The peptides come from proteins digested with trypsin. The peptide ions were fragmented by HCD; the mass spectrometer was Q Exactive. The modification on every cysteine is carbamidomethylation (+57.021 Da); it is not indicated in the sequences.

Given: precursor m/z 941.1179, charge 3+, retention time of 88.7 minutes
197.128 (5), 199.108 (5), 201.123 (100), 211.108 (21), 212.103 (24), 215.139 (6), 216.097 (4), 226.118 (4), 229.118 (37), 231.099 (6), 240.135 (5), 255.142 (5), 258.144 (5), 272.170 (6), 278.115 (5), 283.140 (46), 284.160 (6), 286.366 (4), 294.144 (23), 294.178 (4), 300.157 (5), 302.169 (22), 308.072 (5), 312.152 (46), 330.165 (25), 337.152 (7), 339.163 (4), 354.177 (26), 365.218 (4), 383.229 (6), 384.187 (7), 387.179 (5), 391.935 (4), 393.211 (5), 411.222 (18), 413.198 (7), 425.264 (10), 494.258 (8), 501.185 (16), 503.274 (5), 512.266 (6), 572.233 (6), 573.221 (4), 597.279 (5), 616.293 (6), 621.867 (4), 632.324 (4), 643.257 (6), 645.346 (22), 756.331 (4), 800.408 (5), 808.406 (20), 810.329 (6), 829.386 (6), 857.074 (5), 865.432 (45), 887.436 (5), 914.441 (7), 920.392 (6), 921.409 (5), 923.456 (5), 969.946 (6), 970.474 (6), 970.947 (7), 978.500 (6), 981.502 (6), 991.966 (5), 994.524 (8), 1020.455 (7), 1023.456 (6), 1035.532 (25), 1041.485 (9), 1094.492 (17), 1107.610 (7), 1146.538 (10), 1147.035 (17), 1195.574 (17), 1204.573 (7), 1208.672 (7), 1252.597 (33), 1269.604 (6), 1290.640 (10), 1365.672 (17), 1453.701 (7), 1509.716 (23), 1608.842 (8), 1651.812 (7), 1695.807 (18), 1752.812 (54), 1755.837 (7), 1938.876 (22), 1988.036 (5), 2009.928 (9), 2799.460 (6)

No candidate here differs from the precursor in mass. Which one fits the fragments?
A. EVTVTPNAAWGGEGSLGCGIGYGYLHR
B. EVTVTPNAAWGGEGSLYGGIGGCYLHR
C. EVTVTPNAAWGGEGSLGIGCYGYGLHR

(A)
Count the b and y ions that match: 18 for A, 12 for B and 15 for C.

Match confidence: 0.99
Fragment annotation: 199.11 (int(TP)), 201.12 (a2), 211.11 (b2-H2O), 212.10 (int(PN)), 229.12 (b2), 240.14 (int(GSL-H2O)), 258.14 (int(GSL)), 278.12 (int(GYG)), 283.14 (int(PNA)), 302.17 (a3), 312.15 (b3-H2O), 330.17 (b3), 354.18 (int(PNAA)), 384.19 (int(TPNA)), 411.22 (b4-H2O), 425.26 (y3), 512.27 (b5-H2O), 597.28 (int(PNAAWG)), 645.35 (y5), 808.41 (y6), 865.43 (y7), 969.95 (y18(2+)), 978.50 (y8), 1035.53 (y9), 1146.54 (y22(2+)), 1147.04 (y22(2+) 13C), 1195.57 (y10), 1252.60 (y11), 1365.67 (y12), 1509.72 (y14), 1695.81 (y16), 1752.81 (y17), 1938.88 (y18), 2009.93 (y19)